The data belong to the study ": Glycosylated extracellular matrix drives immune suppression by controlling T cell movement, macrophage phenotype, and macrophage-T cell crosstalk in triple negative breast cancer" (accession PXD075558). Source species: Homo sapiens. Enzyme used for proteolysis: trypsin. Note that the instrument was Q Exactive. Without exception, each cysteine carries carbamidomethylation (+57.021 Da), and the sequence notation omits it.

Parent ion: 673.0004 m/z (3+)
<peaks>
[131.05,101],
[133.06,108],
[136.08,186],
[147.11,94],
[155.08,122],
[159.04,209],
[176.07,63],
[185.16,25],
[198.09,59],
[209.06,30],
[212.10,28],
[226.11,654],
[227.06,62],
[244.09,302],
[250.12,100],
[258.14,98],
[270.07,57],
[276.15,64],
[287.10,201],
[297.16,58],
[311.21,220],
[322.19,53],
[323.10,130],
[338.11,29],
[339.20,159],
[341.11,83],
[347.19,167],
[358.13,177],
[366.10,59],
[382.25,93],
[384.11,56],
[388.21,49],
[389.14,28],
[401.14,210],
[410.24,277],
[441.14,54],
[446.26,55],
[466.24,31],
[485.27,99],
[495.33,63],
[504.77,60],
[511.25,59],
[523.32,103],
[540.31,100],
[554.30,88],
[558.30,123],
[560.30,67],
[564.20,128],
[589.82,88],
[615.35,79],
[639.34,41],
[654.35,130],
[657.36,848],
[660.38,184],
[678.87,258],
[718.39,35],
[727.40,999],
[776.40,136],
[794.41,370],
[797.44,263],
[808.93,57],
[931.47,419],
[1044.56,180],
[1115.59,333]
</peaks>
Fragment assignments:
  131.05 a1
  136.08 immonium Y
  147.11 y1
  155.08 internal PG
  159.04 b1
  212.10 internal PN
  258.14 y2-H2O
  270.07 b2-NH3
  276.15 y2
  287.10 b2
  322.19 internal AIH
  339.20 internal PGAI
  347.19 y3
  384.11 b3-NH3
  388.21 internal IHH
  401.14 b3
  410.24 internal PGAIA
  446.26 y4
  466.24 y8++
  511.25 internal PNVAE
  523.32 internal PGAIAI
  558.30 y10++
  560.30 y5
  564.20 b4
  657.36 y6
  678.87 y13++
  718.39 y14-H2O++
  727.40 y14++
  776.40 y7-H2O
  794.41 y7
  808.93 y15++
  931.47 y8
  1044.56 y9
  1115.59 y10
Assignment: (+43.01)-DQNYPGAIAIHHPNVAEK [high]
PTMs: carbamylation on the N-terminus; Molecular formula: C88H133N27O28; Precursor mass error: -1.0 ppm; Source protein: Protease 1 (P15636); Measured neutral mass: 2015.979 Da; Order taken from the database: G6-I8